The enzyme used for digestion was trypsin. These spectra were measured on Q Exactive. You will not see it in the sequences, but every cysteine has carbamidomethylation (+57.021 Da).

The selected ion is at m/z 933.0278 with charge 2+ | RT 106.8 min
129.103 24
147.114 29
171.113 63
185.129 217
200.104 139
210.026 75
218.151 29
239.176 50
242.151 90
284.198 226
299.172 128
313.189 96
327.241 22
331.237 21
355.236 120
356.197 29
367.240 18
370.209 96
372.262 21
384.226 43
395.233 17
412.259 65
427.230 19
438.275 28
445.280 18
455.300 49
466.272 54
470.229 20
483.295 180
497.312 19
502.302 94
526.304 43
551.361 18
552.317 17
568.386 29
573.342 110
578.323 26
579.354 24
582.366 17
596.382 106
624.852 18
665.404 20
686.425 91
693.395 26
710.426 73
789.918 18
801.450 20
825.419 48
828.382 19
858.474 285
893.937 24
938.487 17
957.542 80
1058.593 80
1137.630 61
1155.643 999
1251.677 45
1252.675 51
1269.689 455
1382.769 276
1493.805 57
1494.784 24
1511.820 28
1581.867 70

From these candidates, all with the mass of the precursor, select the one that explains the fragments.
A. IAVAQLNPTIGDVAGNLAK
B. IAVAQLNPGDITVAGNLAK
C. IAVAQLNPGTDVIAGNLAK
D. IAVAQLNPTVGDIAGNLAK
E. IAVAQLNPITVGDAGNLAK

D; IAVAQLNPTVGDIAGNLAK. Compare the matched b and y ions: 19 for A, 18 for B, 19 for C, 22 for D and 18 for E.

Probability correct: 0.99
Peak annotations:
m/z 1155.643: y12
m/z 1269.689: y13
m/z 858.474: y9
m/z 1382.769: y14
m/z 284.198: b3
m/z 185.129: b2
m/z 483.295: b5
m/z 200.104: int(AQ)
m/z 299.172: int(VAQ)
m/z 355.236: b4
m/z 573.342: y6
m/z 596.382: b6
m/z 370.209: int(AVAQ)
m/z 313.189: int(AQL)
m/z 502.302: y5
m/z 686.425: y7
m/z 242.151: int(QL)
m/z 957.542: y10
m/z 1058.593: y11
m/z 710.426: b7
m/z 1581.867: y16
m/z 412.259: int(VAQL)
m/z 171.113: int(AV)
m/z 1137.630: y12-H2O
m/z 1493.805: y15-NH3
m/z 466.272: b5-NH3
m/z 1252.675: y13-H2O M+1
m/z 455.300: a5
m/z 1251.677: y13-H2O
m/z 568.386: a6
m/z 218.151: y2
m/z 147.114: y1
m/z 356.197: int(QLN)
m/z 693.395: b7-NH3
m/z 578.323: y12²⁺
m/z 579.354: b6-NH3
m/z 129.103: y1-H2O
m/z 327.241: a4
m/z 331.237: y3
m/z 470.229: int(PTVGD)
m/z 801.450: y8
m/z 427.230: int(AQLN)
m/z 445.280: y4